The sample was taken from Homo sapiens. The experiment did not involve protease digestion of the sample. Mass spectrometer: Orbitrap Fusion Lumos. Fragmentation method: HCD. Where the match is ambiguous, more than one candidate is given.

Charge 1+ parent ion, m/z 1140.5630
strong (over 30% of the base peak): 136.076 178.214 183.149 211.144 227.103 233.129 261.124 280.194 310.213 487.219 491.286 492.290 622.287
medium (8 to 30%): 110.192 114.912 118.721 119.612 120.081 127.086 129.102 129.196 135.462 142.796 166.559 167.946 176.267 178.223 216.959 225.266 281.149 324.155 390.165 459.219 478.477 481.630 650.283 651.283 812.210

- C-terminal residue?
  Tyrosine (Y).

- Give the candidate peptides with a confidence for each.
  YPEPYPLVY 0.99

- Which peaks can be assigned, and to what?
  281.149 -> y2 +VY | 491.286 -> y4 +PL | 261.124 -> b2 +YP | 390.165 -> b3 +E | 487.219 -> b4 +P | 650.283 -> b5 +Y | 233.129 -> a2 | 622.287 -> a5 | 310.213 -> int. PLV | 324.155 -> int. PEP | 136.076 -> imm. Y

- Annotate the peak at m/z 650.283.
  m/z 650.283, ion b5, the first 5 residues (YPEPY), charge 1+.